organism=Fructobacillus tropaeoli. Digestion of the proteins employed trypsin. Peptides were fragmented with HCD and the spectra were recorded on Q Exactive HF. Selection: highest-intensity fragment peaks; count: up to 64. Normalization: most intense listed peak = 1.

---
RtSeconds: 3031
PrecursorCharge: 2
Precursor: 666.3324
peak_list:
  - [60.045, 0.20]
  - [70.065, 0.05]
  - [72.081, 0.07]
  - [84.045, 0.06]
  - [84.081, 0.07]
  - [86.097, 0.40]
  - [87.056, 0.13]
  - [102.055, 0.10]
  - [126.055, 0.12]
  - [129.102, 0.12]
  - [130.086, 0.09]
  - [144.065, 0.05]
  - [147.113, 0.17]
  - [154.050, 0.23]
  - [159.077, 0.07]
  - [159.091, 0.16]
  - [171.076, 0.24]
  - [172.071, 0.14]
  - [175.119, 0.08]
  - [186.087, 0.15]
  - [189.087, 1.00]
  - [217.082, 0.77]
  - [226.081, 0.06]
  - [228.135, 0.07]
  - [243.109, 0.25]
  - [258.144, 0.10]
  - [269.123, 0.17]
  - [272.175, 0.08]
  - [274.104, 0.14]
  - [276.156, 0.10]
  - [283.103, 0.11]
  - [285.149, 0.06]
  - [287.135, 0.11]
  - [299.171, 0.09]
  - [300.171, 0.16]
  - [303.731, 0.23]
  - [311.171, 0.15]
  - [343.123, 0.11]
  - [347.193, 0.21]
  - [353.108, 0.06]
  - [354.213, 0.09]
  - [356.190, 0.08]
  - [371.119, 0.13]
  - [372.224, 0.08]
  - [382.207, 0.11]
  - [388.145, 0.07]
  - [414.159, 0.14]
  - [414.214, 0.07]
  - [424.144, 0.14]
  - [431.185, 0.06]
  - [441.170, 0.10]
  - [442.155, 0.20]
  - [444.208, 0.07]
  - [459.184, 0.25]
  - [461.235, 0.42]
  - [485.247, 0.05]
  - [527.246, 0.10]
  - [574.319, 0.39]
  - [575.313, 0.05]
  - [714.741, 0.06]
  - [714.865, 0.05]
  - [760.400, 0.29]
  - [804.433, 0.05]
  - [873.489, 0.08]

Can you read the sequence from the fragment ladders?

The neutral mass calculated from the precursor m/z 666.3324 and charge 2+ is 1330.650 Da.

y ions: C-terminus first, starting mass water plus a proton (19.018):
y1 147.113: +128.095 = K
y2 276.156: +129.043 = E
y3 347.193: +71.037 = A
y4 461.235: +114.042 = N
y5 574.319: +113.084 = L/I
y6 760.400: +186.081 = W
y7 873.489: +113.089 = L/I
Delta mass, final y ion to intact peptide (MH+): 458.17 = an open gap

The b series is read from the N-terminus and starts from a proton (1.007):
b2 217.082: +216.075 = possibly C + L/I, or D + T, or E + S
b3 274.104: +57.022 = G
b4 388.145: +114.041 = N
b5 459.184: +71.039 = A

That gives <gap 216.075>GNALWLNAEK; these steps do not settle the rest. L is written for L/I.

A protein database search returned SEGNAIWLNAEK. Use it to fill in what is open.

216.075: SE, 216.075 by calculation
Its calculated mass is 1330.652 Da, and the precursor gives 1330.650.

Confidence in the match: 0.99
Explained peaks:
- 147.113: y1
- 276.156: y2
- 347.193: y3
- 461.235: y4
- 574.319: y5
- 760.400: y6
- 873.489: y7
- 217.082: b2
- 274.104: b3
- 388.145: b4
- 459.184: b5
- 129.102: y1-H2O
- 130.086: y1-NH3
- 258.144: y2-H2O
- 444.208: y4-NH3
- 371.119: b4-NH3
- 441.170: b5-H2O
- 442.155: b5-NH3
- 60.045: a1
- 189.087: a2
- 172.071: int GN
- 186.087: int NA
- 228.135: int LN
- 243.109: int GNA
- 272.175: int IW-CO
- 299.171: int NAI
- 300.171: int IW
- 414.214: int WLN
- 84.045: imm E-H2O
- 84.081: imm K-NH3
- 86.097: imm L/I
- 87.056: imm N
- 102.055: imm E
- 159.091: imm W